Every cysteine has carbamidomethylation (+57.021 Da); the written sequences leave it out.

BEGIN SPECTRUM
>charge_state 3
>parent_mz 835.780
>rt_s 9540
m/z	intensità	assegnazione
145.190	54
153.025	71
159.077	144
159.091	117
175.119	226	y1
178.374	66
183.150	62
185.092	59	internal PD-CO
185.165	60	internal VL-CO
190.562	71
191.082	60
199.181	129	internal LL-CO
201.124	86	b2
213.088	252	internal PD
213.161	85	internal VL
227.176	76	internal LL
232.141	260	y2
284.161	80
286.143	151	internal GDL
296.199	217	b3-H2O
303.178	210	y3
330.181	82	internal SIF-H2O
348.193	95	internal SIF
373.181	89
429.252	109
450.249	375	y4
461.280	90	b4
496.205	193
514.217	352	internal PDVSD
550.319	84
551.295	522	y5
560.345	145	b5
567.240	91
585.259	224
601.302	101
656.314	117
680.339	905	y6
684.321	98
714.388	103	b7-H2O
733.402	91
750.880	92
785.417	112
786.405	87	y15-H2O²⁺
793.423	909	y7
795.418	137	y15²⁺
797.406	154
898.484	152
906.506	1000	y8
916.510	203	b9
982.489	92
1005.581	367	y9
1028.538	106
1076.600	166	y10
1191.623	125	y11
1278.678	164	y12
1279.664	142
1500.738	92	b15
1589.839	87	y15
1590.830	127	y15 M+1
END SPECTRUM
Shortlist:
* LSIFVGDLAPDVSDAVLLETFAGR: high
Mods: none
Chemical formula: C114H181N27O36
Calculated monoisotopic mass: 2504.3163 Da
Backbone bonds with an ion: 16 of 23

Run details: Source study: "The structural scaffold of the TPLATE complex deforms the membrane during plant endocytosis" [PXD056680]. Organism of origin: Arabidopsis thaliana. The study determines the structure and flexibility of the plant TPLATE endocytic complex by integrative structural approaches including crosslinking mass spectrometry. Purified TPLATE complex crosslinked with DSSO in solution, reduced, alkylated, Trypsin/LysC digested; nanoLC on 50 cm μPAC C18 column, Orbitrap Fusion Lumos data-dependent acquisition with stepped HCD. Protein digestion was performed with trypsin.